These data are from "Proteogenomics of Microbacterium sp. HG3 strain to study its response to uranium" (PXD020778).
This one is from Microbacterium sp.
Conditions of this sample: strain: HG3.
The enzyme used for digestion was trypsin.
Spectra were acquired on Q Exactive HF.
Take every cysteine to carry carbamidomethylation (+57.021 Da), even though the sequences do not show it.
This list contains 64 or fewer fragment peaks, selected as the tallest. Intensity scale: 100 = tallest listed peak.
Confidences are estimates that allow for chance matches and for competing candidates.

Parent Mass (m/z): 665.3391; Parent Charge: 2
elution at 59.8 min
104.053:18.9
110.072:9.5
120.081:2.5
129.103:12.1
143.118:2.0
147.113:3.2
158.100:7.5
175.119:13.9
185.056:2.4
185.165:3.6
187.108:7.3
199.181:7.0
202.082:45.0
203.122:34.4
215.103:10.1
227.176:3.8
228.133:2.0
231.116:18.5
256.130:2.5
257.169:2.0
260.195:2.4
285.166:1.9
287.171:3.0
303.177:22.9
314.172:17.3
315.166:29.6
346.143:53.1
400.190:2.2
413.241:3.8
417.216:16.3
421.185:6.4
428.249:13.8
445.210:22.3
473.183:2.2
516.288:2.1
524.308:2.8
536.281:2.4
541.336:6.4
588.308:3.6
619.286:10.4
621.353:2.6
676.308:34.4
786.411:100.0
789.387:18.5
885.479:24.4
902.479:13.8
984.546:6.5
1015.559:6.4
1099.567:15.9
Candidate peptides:
1) MVDVVPTGLDGAR: 90%
Modifications: none | Elemental formula: C56H96N16O19S | Calculated mass: 1328.6758 Da | Error: -9.2 ppm | Matched intensity: 60% | Bond coverage: 7 of 12 | Precursor neutral mass: 1328.664 Da
Assigned peaks: imm(M) = 104.053; y1 = 175.119; VD-CO internal = 187.108; a2 = 203.122; VD internal = 215.103; b2 = 231.116; PTG internal = 256.130; y3-H2O = 285.166; y3 = 303.177; VDV internal = 314.172; b3 = 346.143; y4-H2O = 400.190; VDVV internal = 413.241; a4 = 417.216; b4 = 445.210; y6 = 588.308; y8 = 786.411; y9 = 885.479; y10 = 984.546; y11 = 1099.567